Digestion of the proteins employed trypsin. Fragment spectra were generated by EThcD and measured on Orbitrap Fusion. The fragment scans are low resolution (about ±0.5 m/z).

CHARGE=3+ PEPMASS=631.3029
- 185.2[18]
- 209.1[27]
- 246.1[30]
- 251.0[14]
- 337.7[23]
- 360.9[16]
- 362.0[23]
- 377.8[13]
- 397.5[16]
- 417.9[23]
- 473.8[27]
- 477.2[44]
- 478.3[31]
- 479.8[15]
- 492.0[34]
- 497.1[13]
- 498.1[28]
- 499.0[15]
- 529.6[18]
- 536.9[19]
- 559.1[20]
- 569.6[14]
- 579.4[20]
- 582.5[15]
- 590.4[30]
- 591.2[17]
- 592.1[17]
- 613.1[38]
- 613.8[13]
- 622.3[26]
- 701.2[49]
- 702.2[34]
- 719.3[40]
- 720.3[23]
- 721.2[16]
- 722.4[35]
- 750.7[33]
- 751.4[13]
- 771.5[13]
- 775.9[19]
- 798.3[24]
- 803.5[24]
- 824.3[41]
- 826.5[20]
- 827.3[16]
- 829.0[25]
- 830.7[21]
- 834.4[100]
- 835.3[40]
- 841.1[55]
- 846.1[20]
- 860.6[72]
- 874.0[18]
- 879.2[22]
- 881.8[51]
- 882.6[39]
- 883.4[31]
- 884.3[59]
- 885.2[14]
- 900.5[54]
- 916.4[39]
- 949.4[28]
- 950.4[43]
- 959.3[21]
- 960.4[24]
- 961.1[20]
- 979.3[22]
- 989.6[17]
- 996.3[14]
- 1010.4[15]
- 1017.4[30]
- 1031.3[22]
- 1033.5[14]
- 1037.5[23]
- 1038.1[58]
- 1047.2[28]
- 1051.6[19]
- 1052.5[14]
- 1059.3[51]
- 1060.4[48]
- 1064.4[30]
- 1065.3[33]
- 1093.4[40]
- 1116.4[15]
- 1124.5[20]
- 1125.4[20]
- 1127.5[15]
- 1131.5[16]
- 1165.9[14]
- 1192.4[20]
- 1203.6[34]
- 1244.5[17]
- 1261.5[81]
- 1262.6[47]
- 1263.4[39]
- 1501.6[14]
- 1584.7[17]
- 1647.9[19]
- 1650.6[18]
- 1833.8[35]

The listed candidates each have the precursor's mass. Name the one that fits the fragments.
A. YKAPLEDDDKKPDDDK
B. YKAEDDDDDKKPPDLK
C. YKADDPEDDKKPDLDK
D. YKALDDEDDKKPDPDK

A. b, y, c and z ion matches: 21 for A, 8 for B, 12 for C and 16 for D.

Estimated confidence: 0.90
Annotated peaks: 246.1: z2, 477.2: c4, 492.0: y4, 590.4: c5, 701.2: z6, 719.3: c6, 824.3: c14(2+), 834.4: c7, 881.8: c15(2+), 949.4: c8, 960.4: y8, 1059.3: z9, 1064.4: c9, 1192.4: c10, 1584.7: z14